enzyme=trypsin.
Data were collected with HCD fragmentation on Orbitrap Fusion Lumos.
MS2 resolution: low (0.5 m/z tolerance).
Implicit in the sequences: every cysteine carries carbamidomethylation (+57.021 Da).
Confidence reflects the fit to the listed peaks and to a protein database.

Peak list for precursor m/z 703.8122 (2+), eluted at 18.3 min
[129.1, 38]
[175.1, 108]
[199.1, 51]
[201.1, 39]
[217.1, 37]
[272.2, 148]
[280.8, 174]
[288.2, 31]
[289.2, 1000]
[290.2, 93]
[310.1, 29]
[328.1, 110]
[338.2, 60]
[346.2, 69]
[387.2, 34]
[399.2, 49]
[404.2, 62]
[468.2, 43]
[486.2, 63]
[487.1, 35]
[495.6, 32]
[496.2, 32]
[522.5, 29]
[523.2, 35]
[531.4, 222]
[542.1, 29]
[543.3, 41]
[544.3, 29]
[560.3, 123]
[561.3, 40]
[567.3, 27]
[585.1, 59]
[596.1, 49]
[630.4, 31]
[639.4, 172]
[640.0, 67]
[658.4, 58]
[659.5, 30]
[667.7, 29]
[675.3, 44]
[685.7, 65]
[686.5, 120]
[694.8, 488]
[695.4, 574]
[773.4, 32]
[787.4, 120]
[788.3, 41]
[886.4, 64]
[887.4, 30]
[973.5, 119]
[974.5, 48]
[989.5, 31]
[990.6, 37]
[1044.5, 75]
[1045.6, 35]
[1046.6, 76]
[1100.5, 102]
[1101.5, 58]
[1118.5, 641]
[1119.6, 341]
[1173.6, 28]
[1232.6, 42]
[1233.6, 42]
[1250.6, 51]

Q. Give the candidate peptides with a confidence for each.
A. ESEASVEDRDNR
Conf.: near certain
Also possible: none

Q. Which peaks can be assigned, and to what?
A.
289.2: y2
1118.5: b10
694.8: precursor-H2O²⁺
1119.6: b10 iso1
531.4: y9²⁺
639.4: y11²⁺
272.2: y2-NH3
560.3: y4
787.4: y6-NH3
973.5: y8-NH3
328.1: b3-H2O
175.1: y1
1100.5: b10-H2O
1044.5: y9-NH3
346.2: b3
886.4: y7-NH3
486.2: b5-H2O
404.2: y3
658.4: y5-NH3
199.1: b2-H2O
399.2: b4-H2O
974.5: y8-NH3 iso1
675.3: y5
1232.6: b11
543.3: y4-NH3
788.3: y6-NH3 iso1
561.3: y4 iso1
217.1: b2
990.6: y8
1045.6: y9-NH3 iso1
387.2: y3-NH3
659.5: y5-NH3 iso1
887.4: y7-NH3 iso1
1173.6: y10-NH3